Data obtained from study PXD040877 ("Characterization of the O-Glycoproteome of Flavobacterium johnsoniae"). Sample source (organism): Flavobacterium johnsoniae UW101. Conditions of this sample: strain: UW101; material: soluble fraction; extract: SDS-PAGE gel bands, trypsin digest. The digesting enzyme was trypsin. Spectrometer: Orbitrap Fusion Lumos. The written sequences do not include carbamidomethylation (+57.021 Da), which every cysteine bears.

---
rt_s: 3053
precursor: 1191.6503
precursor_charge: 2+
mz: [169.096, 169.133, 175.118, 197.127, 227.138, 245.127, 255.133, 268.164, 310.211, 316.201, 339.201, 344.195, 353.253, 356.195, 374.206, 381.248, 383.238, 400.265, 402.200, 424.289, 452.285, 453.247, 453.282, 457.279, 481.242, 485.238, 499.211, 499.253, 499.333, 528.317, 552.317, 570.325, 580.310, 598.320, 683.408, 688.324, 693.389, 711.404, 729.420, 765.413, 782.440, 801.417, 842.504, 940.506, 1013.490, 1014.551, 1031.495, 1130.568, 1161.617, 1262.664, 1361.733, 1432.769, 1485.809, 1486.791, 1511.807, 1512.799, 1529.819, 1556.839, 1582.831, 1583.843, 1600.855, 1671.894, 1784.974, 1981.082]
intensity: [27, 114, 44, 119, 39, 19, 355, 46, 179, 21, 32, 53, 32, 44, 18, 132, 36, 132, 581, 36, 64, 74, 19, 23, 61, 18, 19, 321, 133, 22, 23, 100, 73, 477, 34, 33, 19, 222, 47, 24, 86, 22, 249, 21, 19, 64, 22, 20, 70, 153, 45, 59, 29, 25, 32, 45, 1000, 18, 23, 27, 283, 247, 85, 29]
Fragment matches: 169.096 int AP | 169.133 int PV-28 | 175.118 y1 | 197.127 int PV | 227.138 a2 | 245.127 int FP | 255.133 b2 | 268.164 int PAV | 310.211 int PVL | 339.201 int APAV | 344.195 int FPV | 374.206 a3 | 381.248 int PVLA | 383.238 y3-17 | 400.265 y3 | 402.200 b3 | 452.285 int PVLAA | 457.279 int FPVL | 481.242 b4-18 | 499.253 b4 | 499.333 y4 | 570.325 a5 | 580.310 b5-18 | 598.320 b5 | 683.408 a6 | 693.389 b6-18 | 711.404 b6 | 729.420 y6 | 765.413 y14(2+) | 782.440 b7 | 842.504 y7 | 940.506 y8-17 | 1014.551 y9 | 1161.617 y10 | 1262.664 y11 | 1361.733 y12 | 1432.769 y13 | 1511.807 y14-18 | 1512.799 y14-17 | 1529.819 y14 | 1583.843 y15-17 | 1600.855 y15 | 1671.894 y16 | 1784.974 y17 | 1981.082 y19
First choice: [+26.0157]-LDFPVLAAPAVTFGDITEVPKR (0.90)
Calculated mass: 2381.2995 Da
Precursor mass error: -5.6 ppm
Explained intensity: 92%
Bond coverage: 17 of 21
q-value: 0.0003
From protein: RagB/SusD domain protein (Fjoh_0404, A5FMX2)
Protein positions: 431-452
Organism: Flavobacterium johnsoniae
Observed mass: 2381.286 Da
Residues the ladder does not order: L1-D2, G14-D15, T17-E18, P20-K21